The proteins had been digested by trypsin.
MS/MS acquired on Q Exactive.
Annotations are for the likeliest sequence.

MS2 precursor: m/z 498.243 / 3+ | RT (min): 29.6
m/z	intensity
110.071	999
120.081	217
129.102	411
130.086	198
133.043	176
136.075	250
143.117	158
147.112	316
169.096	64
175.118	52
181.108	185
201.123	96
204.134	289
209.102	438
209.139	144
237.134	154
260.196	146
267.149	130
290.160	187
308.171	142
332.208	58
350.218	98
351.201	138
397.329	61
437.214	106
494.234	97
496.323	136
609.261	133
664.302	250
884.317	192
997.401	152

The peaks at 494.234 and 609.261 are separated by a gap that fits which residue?
For a gap of 115.027, the match is aspartate (D), with residue mass 115.027.

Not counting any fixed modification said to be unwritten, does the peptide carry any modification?
Modified: yes (carbamidomethylation on C7).

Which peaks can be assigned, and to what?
{"immonium H": 110.07, "y1-H2O": 129.10, "y1-NH3": 130.09, "immonium C(cam)": 133.04, "y1": 147.11, "a2": 181.11, "b2": 209.10, "internal-HV-CO": 209.14, "internal-HV": 237.13, "y2": 260.20, "b3-H2O": 290.16, "b3": 308.17, "internal-IHV": 350.22, "b4": 437.21, "b5": 494.23, "y4": 496.32, "b6": 609.26, "b8": 884.32, "b9": 997.40}

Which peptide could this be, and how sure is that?
#1 HAVEGDC[Carbamidomethyl]DIHVLK [99%]

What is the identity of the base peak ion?
The ion observed at m/z 110.071 is immonium H. It represents the immonium ion of histidine.

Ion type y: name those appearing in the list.
y1, y2 and y4.